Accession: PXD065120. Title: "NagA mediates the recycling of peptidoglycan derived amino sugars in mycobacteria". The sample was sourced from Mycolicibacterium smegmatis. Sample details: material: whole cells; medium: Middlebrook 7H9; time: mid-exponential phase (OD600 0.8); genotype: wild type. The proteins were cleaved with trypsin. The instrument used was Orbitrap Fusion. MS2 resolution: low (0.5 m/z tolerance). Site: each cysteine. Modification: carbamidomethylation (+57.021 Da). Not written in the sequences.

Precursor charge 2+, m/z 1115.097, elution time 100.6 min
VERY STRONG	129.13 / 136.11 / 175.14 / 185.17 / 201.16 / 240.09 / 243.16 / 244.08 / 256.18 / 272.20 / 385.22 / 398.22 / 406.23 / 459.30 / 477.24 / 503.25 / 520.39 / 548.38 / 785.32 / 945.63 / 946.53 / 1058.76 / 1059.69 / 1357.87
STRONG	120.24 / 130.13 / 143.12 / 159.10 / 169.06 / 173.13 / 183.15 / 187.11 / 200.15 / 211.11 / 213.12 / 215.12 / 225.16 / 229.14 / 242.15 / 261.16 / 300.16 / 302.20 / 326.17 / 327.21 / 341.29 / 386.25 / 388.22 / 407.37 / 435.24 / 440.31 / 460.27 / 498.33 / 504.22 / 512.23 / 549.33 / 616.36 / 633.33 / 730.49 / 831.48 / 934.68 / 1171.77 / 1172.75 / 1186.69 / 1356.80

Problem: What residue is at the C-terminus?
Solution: Arginine, symbol R.

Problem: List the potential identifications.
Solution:
* AALEYLPDGGAIINTASINGLR (confidence 99%)

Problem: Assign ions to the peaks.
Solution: 136.11 -> Y immonium; 143.12 -> b2; 175.14 -> y1; 256.18 -> b3; 327.21 -> y3-H2O; 385.22 -> b4; 459.30 -> y4; 548.38 -> b5; 730.49 -> y7; 831.48 -> y8; 945.63 -> y9; 1058.76 -> y10; 1171.77 -> y11; 1356.80 -> y14

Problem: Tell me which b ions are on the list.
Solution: b2, b3, b4 and b5.

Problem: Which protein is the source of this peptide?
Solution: Short-chain dehydrogenase/reductase SDR (MSMEI_1739, I7G4W0), residues 170 to 191.

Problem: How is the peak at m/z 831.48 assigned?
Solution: It is y8 at m/z 831.48: the last 8 residues (TASINGLR), charge 1+.